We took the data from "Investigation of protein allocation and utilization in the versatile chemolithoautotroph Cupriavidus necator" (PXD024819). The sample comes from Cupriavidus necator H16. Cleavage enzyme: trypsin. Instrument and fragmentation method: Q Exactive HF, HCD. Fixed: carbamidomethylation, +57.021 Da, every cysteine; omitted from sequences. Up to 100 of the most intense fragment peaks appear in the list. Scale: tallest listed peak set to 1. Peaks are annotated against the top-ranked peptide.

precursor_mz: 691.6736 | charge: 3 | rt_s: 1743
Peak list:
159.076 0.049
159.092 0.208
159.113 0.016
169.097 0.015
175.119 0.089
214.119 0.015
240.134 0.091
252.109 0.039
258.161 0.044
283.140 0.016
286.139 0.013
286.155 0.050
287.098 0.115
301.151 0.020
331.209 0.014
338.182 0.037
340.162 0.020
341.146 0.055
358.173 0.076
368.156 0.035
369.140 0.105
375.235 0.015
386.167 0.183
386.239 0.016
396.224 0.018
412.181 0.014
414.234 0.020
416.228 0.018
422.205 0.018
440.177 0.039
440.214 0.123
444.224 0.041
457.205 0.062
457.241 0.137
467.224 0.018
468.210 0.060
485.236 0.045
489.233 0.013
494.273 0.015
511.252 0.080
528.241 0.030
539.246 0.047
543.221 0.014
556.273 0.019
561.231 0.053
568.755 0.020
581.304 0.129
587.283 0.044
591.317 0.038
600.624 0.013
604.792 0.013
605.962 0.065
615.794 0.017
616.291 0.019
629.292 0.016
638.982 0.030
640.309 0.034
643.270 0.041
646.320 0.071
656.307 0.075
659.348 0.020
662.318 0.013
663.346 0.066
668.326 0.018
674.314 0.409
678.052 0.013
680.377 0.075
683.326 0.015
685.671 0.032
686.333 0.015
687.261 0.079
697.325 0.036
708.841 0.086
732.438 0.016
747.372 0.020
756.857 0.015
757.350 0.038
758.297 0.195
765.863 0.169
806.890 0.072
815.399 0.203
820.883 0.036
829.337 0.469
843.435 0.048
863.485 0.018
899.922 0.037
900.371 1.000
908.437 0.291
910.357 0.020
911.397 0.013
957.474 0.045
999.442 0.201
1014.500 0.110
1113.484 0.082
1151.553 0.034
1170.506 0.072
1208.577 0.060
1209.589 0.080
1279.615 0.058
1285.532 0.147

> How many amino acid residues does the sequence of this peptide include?
A total of 19 residues.

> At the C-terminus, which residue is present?
R = arginine.

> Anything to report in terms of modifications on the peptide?
Nope.

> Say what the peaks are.
175.12 -> y1; 331.21 -> y3; 494.27 -> y4; 581.30 -> y5; 680.38 -> y6; 843.44 -> y7; 957.47 -> y8; 1014.50 -> y9; 1151.55 -> y10; 1208.58 -> y11; 604.79 -> y11 2+; 1279.62 -> y12; 640.31 -> y12 2+; 708.84 -> y13 2+; 765.86 -> y14 2+; 815.40 -> y15 2+; 908.44 -> y16 2+; 605.96 -> y16 3+; 638.98 -> y17 3+; 159.08 -> b2; 444.22 -> b4; 615.79 -> b12 2+; 697.33 -> b13 2+; 663.35 -> y6-NH3; 756.86 -> y14-H2O 2+; 757.35 -> y14-NH3 2+; 806.89 -> y15-NH3 2+; 899.92 -> y16-NH3 2+; 240.13 -> b3-H2O; 416.23 -> a4; 685.67 -> p-H2O 3+; 252.11 -> GHG internal; 159.09 -> imm(W); 616.29 -> b12 2+ isotope; 1209.59 -> y11 isotope

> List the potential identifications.
ASVWVNHAGHGNYVSYGVR (99%)